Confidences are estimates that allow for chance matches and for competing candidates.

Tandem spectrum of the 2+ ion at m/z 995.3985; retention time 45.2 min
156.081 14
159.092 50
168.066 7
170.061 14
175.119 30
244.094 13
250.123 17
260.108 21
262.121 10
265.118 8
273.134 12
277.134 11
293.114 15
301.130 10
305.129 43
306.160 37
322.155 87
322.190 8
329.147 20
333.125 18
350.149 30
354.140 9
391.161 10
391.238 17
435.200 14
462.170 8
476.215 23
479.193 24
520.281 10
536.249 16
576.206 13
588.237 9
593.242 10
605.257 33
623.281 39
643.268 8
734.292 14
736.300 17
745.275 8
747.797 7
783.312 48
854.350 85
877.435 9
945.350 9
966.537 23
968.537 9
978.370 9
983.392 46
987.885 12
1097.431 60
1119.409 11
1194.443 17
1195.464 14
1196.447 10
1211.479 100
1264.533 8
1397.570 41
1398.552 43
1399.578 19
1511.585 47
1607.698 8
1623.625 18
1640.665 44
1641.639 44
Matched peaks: y(1) = 175.119 | y(2) = 306.160 | y(3) = 435.200 | y(4) = 536.249 | y(5) = 623.281 | y(6) = 783.312 | y(7) = 854.350 | y(8) = 983.392 | y(9) = 1097.431 | y(10) = 1211.479 | y(11) = 1397.570 | b(2) = 350.149 | b(3) = 479.193 | b(4) = 593.242 | y(10)-17 = 1194.443 | y(12)-17^2 = 747.797 | y(13)-17 = 1623.625 | b(4)-17 = 576.206 | b(8)-17 = 1119.409 | a(2) = 322.155 | internal EN = 244.094 | internal YE-28 = 265.118 | internal NW-28 = 273.134 | internal YE = 293.114 | internal NW = 301.130 | imm(W) = 159.092
Proposed sequence: WYENWNNEAC[+57.0215]STEMR, probability 99%
Modifications: carbamidomethylation on C10 | Share of listed intensity explained: 56% | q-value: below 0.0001 | Precursor neutral mass: 1988.782 Da | Order taken from the database: W1-Y2

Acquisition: Protease: trypsin. Fragmentation was carried out by HCD.